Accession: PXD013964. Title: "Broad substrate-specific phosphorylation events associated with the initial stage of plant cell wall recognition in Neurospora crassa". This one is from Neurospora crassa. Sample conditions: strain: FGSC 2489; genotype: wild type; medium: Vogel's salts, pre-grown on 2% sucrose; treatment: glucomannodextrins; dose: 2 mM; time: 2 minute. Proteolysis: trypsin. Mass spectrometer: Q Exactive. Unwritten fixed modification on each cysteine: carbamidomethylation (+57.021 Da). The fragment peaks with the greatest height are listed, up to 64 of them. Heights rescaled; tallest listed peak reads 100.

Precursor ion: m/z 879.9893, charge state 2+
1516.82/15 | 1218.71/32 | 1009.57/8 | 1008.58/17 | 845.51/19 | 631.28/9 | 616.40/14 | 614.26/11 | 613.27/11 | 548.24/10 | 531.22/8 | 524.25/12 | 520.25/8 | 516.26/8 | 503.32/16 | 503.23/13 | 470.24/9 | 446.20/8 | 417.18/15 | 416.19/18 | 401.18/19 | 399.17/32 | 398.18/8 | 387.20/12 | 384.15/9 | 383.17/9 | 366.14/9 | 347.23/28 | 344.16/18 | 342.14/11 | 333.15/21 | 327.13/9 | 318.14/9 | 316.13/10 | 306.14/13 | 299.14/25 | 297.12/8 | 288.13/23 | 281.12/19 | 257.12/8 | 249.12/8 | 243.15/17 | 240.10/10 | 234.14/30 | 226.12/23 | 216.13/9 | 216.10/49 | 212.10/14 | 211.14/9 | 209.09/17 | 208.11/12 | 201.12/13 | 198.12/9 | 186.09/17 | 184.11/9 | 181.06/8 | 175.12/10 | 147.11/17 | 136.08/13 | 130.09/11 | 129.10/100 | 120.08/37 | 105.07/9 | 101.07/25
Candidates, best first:
1) KNPSNPLYTQLGVLSK	high, 99%
Formula: C79H131N21O24
Error: -2.0 ppm
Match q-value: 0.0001
Protein match: Ribosome biogenesis protein nsa2 (rbg-52, Q7SGE1)
Protein's organism: Neurospora crassa
Neutral mass: 1757.964 Da
Order not fixed by the main ion series: K1-N2, P3-N5, P6-L7, T9-Q10, G12-V13
Assigned peaks: 101.07 (immonium Q) | 129.10 (y1-H2O) | 130.09 (y1-NH3) | 136.08 (immonium Y) | 147.11 (y1) | 216.13 (y2-H2O) | 226.12 (b2-NH3) | 234.14 (y2) | 243.15 (b2) | 281.12 (int. NPS-H2O) | 299.14 (int. NPS) | 347.23 (y3) | 503.32 (y5) | 524.25 (b5-NH3) | 616.40 (y6) | 845.51 (y8) | 1008.58 (y9) | 1218.71 (y11) | 1516.82 (y14)